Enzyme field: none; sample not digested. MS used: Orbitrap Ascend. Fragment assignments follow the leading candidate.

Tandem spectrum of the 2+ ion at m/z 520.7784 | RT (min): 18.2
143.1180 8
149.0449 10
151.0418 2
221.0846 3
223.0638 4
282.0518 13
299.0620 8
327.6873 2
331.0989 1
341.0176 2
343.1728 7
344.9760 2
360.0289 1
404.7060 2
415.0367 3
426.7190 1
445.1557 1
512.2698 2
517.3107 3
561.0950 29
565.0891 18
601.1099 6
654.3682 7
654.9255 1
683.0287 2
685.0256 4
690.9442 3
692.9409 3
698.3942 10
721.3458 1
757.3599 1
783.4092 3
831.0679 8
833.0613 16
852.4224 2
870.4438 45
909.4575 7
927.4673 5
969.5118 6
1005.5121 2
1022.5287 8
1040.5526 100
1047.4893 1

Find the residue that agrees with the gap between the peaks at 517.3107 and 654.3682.
For a gap of 137.0575, the match is histidine (H), with residue mass 137.0589.

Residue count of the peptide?
9 amino acid residues.

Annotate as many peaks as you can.
m/z 517.3107: y4
m/z 654.3682: y5 +H
m/z 327.6873: y5++
m/z 783.4092: y6 +E
m/z 870.4438: y7 +S
m/z 969.5118: y8 +V
m/z 404.7060: b7++
m/z 909.4575: b8 +T
m/z 852.4224: y7-H2O
m/z 426.7190: y7-H2O++
m/z 143.1180: a2
m/z 512.2698: precursor-NH3++
m/z 1040.5526: precursor

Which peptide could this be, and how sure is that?
AVSEHRQTL
Assignment confidence: fairly confident, 95%